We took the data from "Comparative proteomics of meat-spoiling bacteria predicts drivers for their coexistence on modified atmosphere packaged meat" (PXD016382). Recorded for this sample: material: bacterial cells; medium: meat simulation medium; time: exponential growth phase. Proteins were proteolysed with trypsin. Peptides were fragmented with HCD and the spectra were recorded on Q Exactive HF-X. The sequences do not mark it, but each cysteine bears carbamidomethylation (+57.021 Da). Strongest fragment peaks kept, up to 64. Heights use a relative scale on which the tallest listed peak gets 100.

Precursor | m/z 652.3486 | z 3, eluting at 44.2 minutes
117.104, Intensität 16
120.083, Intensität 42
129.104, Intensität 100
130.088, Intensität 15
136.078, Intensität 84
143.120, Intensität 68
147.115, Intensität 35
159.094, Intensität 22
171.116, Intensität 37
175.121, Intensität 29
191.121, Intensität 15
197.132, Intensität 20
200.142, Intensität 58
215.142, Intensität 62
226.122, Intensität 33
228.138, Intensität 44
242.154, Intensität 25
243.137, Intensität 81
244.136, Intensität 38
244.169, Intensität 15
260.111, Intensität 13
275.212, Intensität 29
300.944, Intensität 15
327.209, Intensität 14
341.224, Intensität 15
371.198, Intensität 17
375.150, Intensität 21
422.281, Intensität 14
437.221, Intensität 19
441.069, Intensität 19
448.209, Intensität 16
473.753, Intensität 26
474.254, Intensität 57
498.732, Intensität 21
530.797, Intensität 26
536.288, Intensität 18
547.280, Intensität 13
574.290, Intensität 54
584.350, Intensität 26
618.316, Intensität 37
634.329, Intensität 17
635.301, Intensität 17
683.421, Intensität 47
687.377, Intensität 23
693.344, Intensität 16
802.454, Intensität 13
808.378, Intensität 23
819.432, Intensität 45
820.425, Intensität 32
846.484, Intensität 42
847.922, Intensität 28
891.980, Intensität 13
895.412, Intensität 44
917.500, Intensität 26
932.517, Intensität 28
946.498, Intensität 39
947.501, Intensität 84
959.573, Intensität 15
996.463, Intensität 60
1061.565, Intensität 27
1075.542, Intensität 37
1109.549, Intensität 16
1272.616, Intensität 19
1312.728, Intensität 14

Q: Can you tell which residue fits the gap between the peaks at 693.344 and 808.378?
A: A gap of 115.034 fits aspartate (D), residue mass 115.027.

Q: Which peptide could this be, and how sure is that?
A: DKINLVYLTSDSDTDKK (confidence 99%)

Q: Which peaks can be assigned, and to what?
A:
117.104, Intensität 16 [?]
120.083, Intensität 42 [?]
129.104, Intensität 100 [y1-H2O]
130.088, Intensität 15 [y1-NH3]
136.078, Intensität 84 [Y immonium]
143.120, Intensität 68 [?]
147.115, Intensität 35 [y1]
159.094, Intensität 22 [?]
171.116, Intensität 37 [?]
175.121, Intensität 29 [?]
191.121, Intensität 15 [?]
197.132, Intensität 20 [?]
200.142, Intensität 58 [?]
215.142, Intensität 62 [?]
226.122, Intensität 33 [b2-H2O]
228.138, Intensität 44 [?]
242.154, Intensität 25 [?]
243.137, Intensität 81 [?]
244.136, Intensität 38 [b2]
244.169, Intensität 15 [?]
260.111, Intensität 13 [?]
275.212, Intensität 29 [y2]
300.944, Intensität 15 [?]
327.209, Intensität 14 [internal-NLV]
341.224, Intensität 15 [internal-INL]
371.198, Intensität 17 [?]
375.150, Intensität 21 [?]
422.281, Intensität 14 [?]
437.221, Intensität 19 [?]
441.069, Intensität 19 [?]
448.209, Intensität 16 [y8^2]
473.753, Intensität 26 [?]
474.254, Intensität 57 [?]
498.732, Intensität 21 [y9^2]
530.797, Intensität 26 [?]
536.288, Intensität 18 [?]
547.280, Intensität 13 [?]
574.290, Intensität 54 [?]
584.350, Intensität 26 [b5]
618.316, Intensität 37 [?]
634.329, Intensität 17 [?]
635.301, Intensität 17 [?]
683.421, Intensität 47 [b6]
687.377, Intensität 23 [?]
693.344, Intensität 16 [y6]
802.454, Intensität 13 [?]
808.378, Intensität 23 [y7]
819.432, Intensität 45 [?]
820.425, Intensität 32 [?]
846.484, Intensität 42 [b7]
847.922, Intensität 28 [?]
891.980, Intensität 13 [?]
895.412, Intensität 44 [y8]
917.500, Intensität 26 [?]
932.517, Intensität 28 [?]
946.498, Intensität 39 [?]
947.501, Intensität 84 [?]
959.573, Intensität 15 [b8]
996.463, Intensität 60 [y9]
1061.565, Intensität 27 [?]
1075.542, Intensität 37 [?]
1109.549, Intensität 16 [y10]
1272.616, Intensität 19 [y11]
1312.728, Intensität 14 [?]
Likely co-fragmented peptide: AGIELSNETQLK, 2+, precursor 651.86. Ions: b3 242.154, b4 371.198, y7 819.432, y8 932.517, y9 1061.565